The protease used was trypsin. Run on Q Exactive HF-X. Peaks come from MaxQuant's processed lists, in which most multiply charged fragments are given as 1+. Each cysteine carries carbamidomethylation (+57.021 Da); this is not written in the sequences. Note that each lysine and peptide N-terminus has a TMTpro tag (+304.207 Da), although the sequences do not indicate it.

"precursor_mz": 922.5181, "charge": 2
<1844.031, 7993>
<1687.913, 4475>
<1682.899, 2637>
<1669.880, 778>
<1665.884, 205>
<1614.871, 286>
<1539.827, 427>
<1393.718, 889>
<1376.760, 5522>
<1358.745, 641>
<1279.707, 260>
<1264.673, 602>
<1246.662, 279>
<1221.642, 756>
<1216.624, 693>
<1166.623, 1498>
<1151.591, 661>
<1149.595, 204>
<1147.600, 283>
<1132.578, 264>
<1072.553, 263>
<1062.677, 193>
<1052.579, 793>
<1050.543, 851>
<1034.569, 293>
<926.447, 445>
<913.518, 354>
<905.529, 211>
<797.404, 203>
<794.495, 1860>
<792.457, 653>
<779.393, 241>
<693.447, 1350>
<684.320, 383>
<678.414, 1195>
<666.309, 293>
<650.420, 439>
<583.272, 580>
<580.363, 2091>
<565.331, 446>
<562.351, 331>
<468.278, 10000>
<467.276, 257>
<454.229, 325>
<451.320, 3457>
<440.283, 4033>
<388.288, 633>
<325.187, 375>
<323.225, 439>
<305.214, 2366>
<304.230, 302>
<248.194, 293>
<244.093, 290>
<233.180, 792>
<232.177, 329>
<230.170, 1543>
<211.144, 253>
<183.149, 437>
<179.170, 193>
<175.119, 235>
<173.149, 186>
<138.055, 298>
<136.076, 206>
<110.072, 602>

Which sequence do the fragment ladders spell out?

The uncharged mass of the precursor at m/z 922.5181 (2+) is 1843.022 Da.

Series: y; read from: C-terminus; start: water plus a proton (19.018):
y1 451.320: +432.302 = K(+304.21)
y2 580.363: +129.043 = E
y3 693.447: +113.084 = L/I
y4 794.495: +101.048 = T
y6 1052.579: +258.084 = perhaps E + E
y7 1166.623: +114.044 = N
y8 1279.707: +113.084 = L/I
y9 1376.760: +97.053 = P
Gap between the last y ion and the whole peptide (MH+): 467.27 = Y with the terminal +304.21

The b series goes from the N-terminus, and its starting value is a proton (1.007):
b1 468.278: +467.271 = Y with the terminal +304.21
b2 565.331: +97.053 = P
b3 678.414: +113.083 = L/I
b4 792.457: +114.043 = N
b6 1050.543: +258.086 = perhaps E + E
b7 1151.591: +101.048 = T
b8 1264.673: +113.082 = L/I
b9 1393.718: +129.045 = E
Taking water and the last b ion from MH+ leaves 432.30 = K(+304.21)

These steps get as far as YPLN(258.086 Da)TLEK, leaving the gaps open. Read L as L or I.

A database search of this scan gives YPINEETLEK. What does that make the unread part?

EE accounts for the 258.086 gap (calc. 258.085).
The whole peptide comes to 1843.022 Da, against 1843.022 measured.

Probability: 0.99
Peak annotations: 136.08 imm(Y), 183.15 internal-PI-CO, 211.14 internal-PI, 244.09 internal-NE, 305.21 tag ion, 325.19 internal-PIN, 440.28 a1+, 451.32 y1+, 454.23 internal-PINE, 468.28 b1+, 562.35 y2-H2O+, 565.33 b2+, 580.36 y2+, 583.27 internal-PINEE, 650.42 a3+, 678.41 b3+, 684.32 internal-PINEET, 693.45 y3+, 792.46 b4+, 794.50 y4+, 905.53 y5-H2O+, 913.52 prec-H2O++, 1034.57 y6-H2O+, 1050.54 b6+, 1052.58 y6+, 1149.60 y7-NH3+, 1151.59 b7+, 1166.62 y7+, 1246.66 b8-H2O+, 1264.67 b8+, 1279.71 y8+, 1358.75 y9-H2O+, 1376.76 y9+, 1393.72 b9+, 1844.03 prec+